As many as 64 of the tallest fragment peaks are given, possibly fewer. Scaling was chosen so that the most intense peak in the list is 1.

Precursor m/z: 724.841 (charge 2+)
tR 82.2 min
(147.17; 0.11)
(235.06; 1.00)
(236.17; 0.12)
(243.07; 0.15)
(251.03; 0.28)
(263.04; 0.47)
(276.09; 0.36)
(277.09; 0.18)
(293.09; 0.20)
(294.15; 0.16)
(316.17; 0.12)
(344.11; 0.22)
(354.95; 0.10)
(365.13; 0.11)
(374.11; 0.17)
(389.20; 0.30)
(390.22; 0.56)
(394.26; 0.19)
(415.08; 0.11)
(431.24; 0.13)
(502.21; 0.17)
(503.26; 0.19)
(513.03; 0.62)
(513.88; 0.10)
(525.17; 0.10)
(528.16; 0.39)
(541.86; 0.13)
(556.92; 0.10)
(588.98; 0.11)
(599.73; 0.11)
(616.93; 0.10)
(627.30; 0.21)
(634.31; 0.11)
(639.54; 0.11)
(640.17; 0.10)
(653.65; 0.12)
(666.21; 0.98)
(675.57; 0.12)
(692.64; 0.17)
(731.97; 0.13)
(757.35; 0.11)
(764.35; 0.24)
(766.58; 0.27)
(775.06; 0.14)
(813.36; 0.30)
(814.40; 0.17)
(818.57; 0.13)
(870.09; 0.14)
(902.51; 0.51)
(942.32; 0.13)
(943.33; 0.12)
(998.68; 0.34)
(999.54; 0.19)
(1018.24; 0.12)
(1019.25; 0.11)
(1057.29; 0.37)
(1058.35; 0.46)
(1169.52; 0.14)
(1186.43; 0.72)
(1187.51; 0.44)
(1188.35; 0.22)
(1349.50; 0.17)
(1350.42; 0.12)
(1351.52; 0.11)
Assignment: VYEDEWVYAFK (confident, 99%)
PTMs: none | Monoisotopic mass: 1447.6660 Da | Intensity explained: 41% | Cleavages seen: 8 of 10 | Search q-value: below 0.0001 | Protein match: Histidine triad domain protein (HMPREF0389_00082, D6GR78) | Protein's organism: Filifactor alocis | Precursor neutral mass: 1447.667 Da | Stretches of unproven order: A9-K11
Explained peaks: 235.06 is a2 | 666.21 is y10-18^2 | 1186.43 is y9 | 263.04 is b2 | 1187.51 is y9 13C | 528.16 is y4 | 1057.29 is y8 | 276.09 is y2-18 | 813.36 is y6 | 627.30 is y5 | 374.11 is b3-18 | 814.40 is y6 13C | 1349.50 is y10 | 942.32 is y7 | 1350.42 is y10 13C | 365.13 is y3

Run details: The sample originates from Filifactor alocis. Recorded for this sample: material: cells; medium: fastidious anaerobe agar; time: 3 days; extract: tryptic digest (PreOmics iST). Digestion was done with trypsin. Spectra were recorded on Orbitrap Fusion using HCD fragmentation. Fragment tolerance: 0.5 m/z.